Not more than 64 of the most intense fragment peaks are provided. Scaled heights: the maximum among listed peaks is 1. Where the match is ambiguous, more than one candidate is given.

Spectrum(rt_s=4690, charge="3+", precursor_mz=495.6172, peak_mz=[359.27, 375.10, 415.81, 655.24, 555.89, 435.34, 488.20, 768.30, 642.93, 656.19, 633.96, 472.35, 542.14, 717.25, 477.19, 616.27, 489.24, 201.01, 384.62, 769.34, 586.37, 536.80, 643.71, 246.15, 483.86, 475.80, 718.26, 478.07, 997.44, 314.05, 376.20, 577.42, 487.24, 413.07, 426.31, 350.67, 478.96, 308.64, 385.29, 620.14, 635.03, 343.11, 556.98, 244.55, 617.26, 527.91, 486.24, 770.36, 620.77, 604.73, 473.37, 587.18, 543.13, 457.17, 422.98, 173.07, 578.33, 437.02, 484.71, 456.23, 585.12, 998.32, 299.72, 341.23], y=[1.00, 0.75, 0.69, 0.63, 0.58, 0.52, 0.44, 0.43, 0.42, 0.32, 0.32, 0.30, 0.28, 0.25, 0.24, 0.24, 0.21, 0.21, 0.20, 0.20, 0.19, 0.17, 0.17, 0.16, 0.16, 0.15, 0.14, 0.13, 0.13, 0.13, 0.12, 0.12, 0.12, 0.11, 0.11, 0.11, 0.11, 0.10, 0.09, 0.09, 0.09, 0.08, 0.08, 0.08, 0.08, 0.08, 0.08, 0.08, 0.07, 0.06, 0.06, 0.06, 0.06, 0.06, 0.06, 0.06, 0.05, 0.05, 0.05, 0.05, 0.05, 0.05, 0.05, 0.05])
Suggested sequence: AEIVELITQLEAR
Probability correct: 99%
PTMs: none | Formula: C65H113N17O22 | Precursor error: +3.5 ppm | Backbone bonds with an ion: 10 of 12 | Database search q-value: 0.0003 | Observed mass: 1483.830 Da | Residues the ladder does not order: A1-E2, A12-R13
Peak identities: 173.07 is a2, 201.01 is b2, 244.55 is y4 2+, 246.15 is y2, 308.64 is y5 2+, 314.05 is b3, 359.27 is y6 2+, 375.10 is y3, 376.20 is y3 M+1, 384.62 is b7 2+, 413.07 is b4, 415.81 is y7 2+, 426.31 is b8-H2O 2+, 435.34 is b8 2+, 472.35 is y8 2+, 488.20 is y4, 536.80 is y9 2+, 542.14 is b5, 543.13 is b5 M+1, 555.89 is b10 2+, 577.42 is y10-H2O 2+, 586.37 is y10 2+, 616.27 is y5, 617.26 is y5 M+1, 620.14 is b11 2+, 633.96 is y11-H2O 2+, 642.93 is y11 2+, 655.24 is b6, 656.19 is b6 M+1, 717.25 is y6, 718.26 is y6 M+1, 768.30 is b7, 769.34 is b7 M+1, 997.44 is b9, 998.32 is b9 M+1

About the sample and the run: Proteins were proteolysed with trypsin. MS2 fragmentation method: CID. Fragment m/z values are accurate only to about 0.5.